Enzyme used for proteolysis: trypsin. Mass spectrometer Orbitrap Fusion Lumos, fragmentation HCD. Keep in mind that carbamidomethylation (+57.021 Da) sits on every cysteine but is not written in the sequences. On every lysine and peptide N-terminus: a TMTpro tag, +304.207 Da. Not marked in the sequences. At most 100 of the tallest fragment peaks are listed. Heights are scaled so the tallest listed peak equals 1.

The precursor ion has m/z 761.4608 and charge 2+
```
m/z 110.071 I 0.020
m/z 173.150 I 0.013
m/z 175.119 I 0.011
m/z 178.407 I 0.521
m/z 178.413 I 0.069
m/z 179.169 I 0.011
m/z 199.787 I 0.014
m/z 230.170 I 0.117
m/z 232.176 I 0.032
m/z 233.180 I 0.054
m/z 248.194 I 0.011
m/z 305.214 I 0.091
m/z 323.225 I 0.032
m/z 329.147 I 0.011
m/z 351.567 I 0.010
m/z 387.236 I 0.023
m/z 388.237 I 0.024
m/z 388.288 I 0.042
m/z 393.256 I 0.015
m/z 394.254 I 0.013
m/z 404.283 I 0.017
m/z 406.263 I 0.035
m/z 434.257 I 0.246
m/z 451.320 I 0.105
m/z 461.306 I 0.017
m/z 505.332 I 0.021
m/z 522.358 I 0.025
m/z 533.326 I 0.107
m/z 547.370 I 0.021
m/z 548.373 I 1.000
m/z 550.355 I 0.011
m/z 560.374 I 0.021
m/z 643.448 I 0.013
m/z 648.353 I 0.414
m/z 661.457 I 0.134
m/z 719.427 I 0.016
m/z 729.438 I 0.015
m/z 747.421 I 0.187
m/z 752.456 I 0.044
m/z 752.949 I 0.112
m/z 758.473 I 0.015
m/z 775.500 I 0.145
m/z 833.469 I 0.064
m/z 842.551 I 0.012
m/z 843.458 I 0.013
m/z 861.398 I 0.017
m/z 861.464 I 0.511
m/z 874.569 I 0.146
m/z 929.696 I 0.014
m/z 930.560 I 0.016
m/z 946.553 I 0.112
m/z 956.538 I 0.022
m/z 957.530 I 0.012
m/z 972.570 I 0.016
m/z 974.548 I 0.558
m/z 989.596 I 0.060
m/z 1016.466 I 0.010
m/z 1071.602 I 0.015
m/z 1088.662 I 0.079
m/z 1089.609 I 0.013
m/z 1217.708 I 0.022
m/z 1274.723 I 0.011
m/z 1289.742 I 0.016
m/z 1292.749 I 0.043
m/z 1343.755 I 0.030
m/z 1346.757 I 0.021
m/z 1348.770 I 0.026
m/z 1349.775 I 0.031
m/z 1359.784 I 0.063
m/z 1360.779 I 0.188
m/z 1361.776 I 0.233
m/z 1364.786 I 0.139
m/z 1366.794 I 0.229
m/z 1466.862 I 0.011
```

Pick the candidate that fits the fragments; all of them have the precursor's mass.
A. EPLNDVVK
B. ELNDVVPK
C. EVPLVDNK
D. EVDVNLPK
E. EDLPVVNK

The answer is D, EVDVNLPK.

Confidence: almost certain, 99%
Peak annotations:
y1 451.32
y2 548.37
y3 661.46
y4 775.50
y5 874.57
y6 989.60
y7 1088.66
b1 434.26
b2 533.33
b3 648.35
b4 747.42
b5 861.46
b6 974.55
b7 1071.60
y3-H2O 643.45
y4-NH3 758.47
y6-NH3 972.57
b5-H2O 843.46
b6-H2O 956.54
b6-NH3 957.53
a1 406.26
a2 505.33
a4 719.43
a5 833.47
a6 946.55
prec-H2O++ 752.46
prec-NH3++ 752.95
internal DVN 329.15
intact tag 305.21